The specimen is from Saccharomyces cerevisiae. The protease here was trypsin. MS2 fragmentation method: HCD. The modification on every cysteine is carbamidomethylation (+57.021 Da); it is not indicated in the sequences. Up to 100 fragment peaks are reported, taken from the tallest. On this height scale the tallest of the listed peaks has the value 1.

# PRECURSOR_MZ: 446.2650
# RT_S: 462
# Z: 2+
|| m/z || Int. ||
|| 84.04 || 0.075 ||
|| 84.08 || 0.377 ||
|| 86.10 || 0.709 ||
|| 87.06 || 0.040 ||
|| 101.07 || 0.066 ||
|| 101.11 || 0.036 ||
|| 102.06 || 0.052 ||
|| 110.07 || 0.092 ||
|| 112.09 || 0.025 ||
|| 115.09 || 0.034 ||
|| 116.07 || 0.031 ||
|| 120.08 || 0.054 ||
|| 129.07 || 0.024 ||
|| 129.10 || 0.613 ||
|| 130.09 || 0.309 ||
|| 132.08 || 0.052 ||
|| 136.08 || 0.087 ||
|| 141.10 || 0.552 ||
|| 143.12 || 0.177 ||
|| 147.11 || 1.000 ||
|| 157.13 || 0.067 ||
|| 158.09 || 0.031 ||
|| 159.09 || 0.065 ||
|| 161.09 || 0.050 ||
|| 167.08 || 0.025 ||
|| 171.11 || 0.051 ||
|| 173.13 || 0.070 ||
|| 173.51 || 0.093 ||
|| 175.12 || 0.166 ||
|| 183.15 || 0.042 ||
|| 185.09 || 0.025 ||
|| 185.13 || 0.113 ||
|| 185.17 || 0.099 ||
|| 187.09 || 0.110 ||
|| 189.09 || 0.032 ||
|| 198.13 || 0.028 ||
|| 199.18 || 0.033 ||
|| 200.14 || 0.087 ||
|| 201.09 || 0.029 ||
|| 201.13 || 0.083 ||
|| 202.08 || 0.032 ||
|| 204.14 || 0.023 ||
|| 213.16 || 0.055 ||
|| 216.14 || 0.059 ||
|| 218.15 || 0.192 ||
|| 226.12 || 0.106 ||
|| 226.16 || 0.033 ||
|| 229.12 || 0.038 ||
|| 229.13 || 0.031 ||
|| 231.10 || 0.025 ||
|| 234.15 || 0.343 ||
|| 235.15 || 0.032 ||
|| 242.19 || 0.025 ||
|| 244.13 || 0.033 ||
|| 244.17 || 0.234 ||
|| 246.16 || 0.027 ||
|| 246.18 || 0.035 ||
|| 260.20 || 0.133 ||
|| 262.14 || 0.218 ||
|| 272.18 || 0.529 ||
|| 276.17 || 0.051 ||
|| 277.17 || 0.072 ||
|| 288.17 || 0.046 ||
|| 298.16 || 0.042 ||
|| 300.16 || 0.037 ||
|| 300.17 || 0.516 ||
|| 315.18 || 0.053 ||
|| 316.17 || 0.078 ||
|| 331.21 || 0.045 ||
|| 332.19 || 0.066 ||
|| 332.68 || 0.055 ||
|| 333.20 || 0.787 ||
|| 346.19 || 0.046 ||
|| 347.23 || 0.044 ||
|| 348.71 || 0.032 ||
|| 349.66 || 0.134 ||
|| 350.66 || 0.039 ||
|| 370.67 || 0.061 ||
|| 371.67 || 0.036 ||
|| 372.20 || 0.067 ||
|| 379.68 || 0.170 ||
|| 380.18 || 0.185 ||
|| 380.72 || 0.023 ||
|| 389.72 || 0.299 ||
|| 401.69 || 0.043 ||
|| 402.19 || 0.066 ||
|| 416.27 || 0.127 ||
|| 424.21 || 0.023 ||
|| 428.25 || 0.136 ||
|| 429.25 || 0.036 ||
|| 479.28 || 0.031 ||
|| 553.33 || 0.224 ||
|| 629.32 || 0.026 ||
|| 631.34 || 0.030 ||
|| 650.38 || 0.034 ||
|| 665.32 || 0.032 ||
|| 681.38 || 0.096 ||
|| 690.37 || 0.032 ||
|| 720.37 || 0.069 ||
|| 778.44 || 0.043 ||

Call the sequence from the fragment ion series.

The uncharged mass of the precursor at m/z 446.2650 (2+) is 890.515 Da.

We read the y series from the C-terminus, starting from water plus a proton (19.018):
y1 175.12: +156.10 = R
y2 246.16: +71.04 = A
y4 416.27: +170.11 = maybe A + V, or G + L/I; order not shown
y5 553.33: +137.06 = H
y6 681.38: +128.05 = Q
y7 778.44: +97.06 = P
Spacing between the final y ion and MH+: 113.08 = L/I

That gives LPQH<gap 170.11>AR; these steps do not settle the rest. L = Leu or Ile.

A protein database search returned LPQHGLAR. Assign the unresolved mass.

Gap 170.11 -> GL (170.106)
The peptide's calculated mass is 890.509 Da.

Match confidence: 99%
Interpreted peaks: 84.04 Q-NH3 immonium, 86.10 L/I immonium, 101.07 Q immonium, 110.07 H immonium, 112.09 R-NH3 immonium, 158.09 y1-NH3, 175.12 y1, 183.15 a2, 229.13 y2-NH3, 246.16 y2, 277.17 y5++, 332.68 y6-NH3++, 389.72 y7++, 416.27 y4, 553.33 y5, 681.38 y6, 778.44 y7